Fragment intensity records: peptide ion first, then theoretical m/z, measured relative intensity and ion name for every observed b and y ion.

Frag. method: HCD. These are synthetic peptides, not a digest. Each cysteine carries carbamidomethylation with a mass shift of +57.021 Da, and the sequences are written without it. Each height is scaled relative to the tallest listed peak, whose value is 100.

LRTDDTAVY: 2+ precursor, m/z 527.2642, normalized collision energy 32
872.447 <39> = b8
773.379 <100> = b7
702.342 <20> = b6
601.294 <16> = b5
486.267 <5> = b4
387.193 <1> = b7²⁺
351.674 <2> = b6²⁺
281.150 <10> = y2
182.081 <56> = y1

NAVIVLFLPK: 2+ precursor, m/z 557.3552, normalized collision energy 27
999.660 <2> = y9
928.623 <47> = y8
829.555 <100> = y7
757.461 <2> = b7
716.471 <47> = y6
617.402 <17> = y5
610.392 <1> = b6
504.318 <10> = y4
497.308 <4> = b5
464.815 <2> = y8²⁺
415.281 <2> = y7²⁺
398.240 <10> = b4
357.250 <8> = y3
285.156 <75> = b3
244.166 <20> = y2
186.087 <42> = b2
147.113 <2> = y1

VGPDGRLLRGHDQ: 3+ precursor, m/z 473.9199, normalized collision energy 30
660.842 <100> = y12²⁺
637.342 <9> = b12²⁺
632.331 <32> = y11²⁺
583.805 <5> = y10²⁺
579.828 <4> = b11²⁺
526.291 <18> = y9²⁺
262.103 <2> = y2
157.097 <6> = b2
147.076 <3> = y1

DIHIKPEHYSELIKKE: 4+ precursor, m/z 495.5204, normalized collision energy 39
1009.556 <5> = y8
846.493 <9> = y7
759.461 <5> = y6
750.906 <3> = y12²⁺
731.870 <3> = b12²⁺
686.859 <16> = y11²⁺
675.328 <14> = b11²⁺
638.333 <3> = y10²⁺
630.419 <11> = y5
610.807 <12> = b10²⁺
584.321 <8> = y14³⁺
573.811 <9> = y9²⁺
567.291 <16> = b9²⁺
517.334 <31> = y4
505.282 <6> = y8²⁺
488.249 <5> = b12³⁺
485.759 <28> = b8²⁺
479.261 <20> = b4
458.242 <3> = y11³⁺
417.229 <2> = b7²⁺
407.540 <3> = b10³⁺
404.250 <73> = y3
382.877 <5> = y9³⁺
366.177 <95> = b3
337.190 <3> = y8³⁺
315.713 <11> = y5²⁺
276.155 <100> = y2
259.171 <6> = y4²⁺
240.134 <5> = b4²⁺
229.118 <6> = b2
148.060 <34> = y1

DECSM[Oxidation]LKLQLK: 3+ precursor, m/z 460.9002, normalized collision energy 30
976.586 <3> = y8
889.554 <3> = y7
742.519 <13> = y6
633.333 <5> = y10²⁺
629.434 <13> = y5
568.812 <100> = y9²⁺
501.340 <20> = y4
488.797 <70> = y8²⁺
445.281 <14> = y7²⁺
405.107 <2> = b3
388.255 <5> = y3
371.763 <5> = y6²⁺
315.221 <3> = y5²⁺
260.197 <15> = y2
245.077 <27> = b2
147.113 <21> = y1